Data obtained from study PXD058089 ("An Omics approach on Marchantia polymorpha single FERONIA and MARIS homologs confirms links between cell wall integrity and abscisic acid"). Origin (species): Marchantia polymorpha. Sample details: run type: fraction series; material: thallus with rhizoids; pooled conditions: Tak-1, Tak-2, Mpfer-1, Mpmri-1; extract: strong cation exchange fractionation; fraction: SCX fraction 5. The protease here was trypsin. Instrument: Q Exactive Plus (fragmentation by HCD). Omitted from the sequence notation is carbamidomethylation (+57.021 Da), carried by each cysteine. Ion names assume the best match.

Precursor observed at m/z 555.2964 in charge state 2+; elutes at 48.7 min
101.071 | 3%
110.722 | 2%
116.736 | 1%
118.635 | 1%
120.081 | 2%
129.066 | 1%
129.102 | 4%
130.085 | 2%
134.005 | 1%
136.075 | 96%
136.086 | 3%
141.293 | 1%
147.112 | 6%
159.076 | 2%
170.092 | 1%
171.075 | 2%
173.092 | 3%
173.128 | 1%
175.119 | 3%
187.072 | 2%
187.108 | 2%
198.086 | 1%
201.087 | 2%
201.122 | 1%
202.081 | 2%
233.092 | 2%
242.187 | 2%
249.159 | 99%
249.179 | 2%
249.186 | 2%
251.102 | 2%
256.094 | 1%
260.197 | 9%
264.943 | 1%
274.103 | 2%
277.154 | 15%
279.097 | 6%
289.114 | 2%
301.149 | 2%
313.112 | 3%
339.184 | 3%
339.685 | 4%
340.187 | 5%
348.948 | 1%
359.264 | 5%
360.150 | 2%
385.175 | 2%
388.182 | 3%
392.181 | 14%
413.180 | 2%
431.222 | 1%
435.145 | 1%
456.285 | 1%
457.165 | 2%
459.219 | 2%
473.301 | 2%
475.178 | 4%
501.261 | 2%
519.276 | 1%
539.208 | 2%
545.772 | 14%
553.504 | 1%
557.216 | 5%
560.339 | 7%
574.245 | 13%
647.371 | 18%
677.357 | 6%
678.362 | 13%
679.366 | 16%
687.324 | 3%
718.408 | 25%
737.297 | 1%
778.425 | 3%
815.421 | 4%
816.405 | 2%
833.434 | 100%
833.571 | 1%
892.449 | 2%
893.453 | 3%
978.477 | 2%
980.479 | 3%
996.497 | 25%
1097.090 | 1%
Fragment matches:
  129.102 y(1)-H2O
  130.085 y(1)-NH3
  136.075 immonium Y
  147.112 y(1)
  159.076 AS internal
  187.072 DA internal
  202.081 SN internal
  242.187 y(2)-H2O
  249.159 a(2)
  251.102 YD-CO internal
  256.094 DAS-H2O internal
  260.197 y(2)
  274.103 DAS internal
  277.154 b(2)
  279.097 YD internal
  289.114 SSN internal
  301.149 SNV internal
  359.264 y(3)
  360.150 ASSN internal
  388.182 SSNV internal
  392.181 b(3)
  456.285 y(4)-NH3
  560.339 y(5)
  647.371 y(6)
  718.408 y(7)
  815.421 y(8)-H2O
  816.405 y(8)-NH3
  833.434 y(8)
  996.497 y(9)
Suggested sequence: LYDASSNVLK
Chance of being right: 99%
PTMs: none
Formula: C49H80N12O17
Monoisotopic mass: 1108.5764 Da
Explained intensity: 74%
Measured neutral mass: 1108.578 Da
Residues the ladder does not order: S6-N7